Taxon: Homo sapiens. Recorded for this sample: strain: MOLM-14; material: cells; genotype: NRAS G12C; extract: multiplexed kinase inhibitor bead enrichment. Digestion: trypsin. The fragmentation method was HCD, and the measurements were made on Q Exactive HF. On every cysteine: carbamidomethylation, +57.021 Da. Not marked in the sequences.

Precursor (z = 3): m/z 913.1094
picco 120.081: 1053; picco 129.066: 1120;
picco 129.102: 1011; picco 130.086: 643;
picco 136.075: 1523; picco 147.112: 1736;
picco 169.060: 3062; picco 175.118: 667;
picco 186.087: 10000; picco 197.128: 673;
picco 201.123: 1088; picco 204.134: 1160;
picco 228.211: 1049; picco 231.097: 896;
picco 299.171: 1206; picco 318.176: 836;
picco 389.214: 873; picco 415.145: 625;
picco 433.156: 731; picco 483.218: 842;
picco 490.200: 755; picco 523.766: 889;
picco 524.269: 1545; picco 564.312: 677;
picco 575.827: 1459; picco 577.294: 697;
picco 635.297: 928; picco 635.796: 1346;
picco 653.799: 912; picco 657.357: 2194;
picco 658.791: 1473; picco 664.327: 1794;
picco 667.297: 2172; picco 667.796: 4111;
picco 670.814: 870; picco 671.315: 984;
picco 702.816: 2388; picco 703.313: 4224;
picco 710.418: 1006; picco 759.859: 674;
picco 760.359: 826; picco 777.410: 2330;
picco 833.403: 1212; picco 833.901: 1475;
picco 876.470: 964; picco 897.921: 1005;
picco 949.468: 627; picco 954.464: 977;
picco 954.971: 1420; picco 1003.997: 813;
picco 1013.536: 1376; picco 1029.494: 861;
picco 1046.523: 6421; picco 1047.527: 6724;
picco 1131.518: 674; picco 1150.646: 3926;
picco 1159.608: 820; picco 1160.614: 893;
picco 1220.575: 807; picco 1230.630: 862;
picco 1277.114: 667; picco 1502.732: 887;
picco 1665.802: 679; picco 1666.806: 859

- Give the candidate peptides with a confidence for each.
  1. GQLSDTEVLEYNNNFHVLSSTANGK, probability 99%

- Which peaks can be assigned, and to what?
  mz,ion
120.081,imm. F
129.102,y1-H2O
130.086,y1-NH3
136.075,imm. Y
147.112,y1
169.060,b2-NH3
186.087,b2
204.134,y2
299.171,b3
318.176,y3
389.214,y4
433.156,int(SDTE)
483.218,b5-H2O
490.200,int(NNNF)
577.294,y6
664.327,y7
777.410,y8
833.403,y15^2
833.901,y15^2 M+1
876.470,y9
897.921,y16^2
954.464,y17^2
954.971,y17^2 M+1
1003.997,y18^2
1013.536,y10
1160.614,y11
1502.732,y14
1665.802,y15
1666.806,y15 M+1

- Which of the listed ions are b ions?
  b2 and b3.

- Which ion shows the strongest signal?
  The peak at m/z 186.087 is assigned to b2, which represents the first 2 residues (GQ), charge 1+.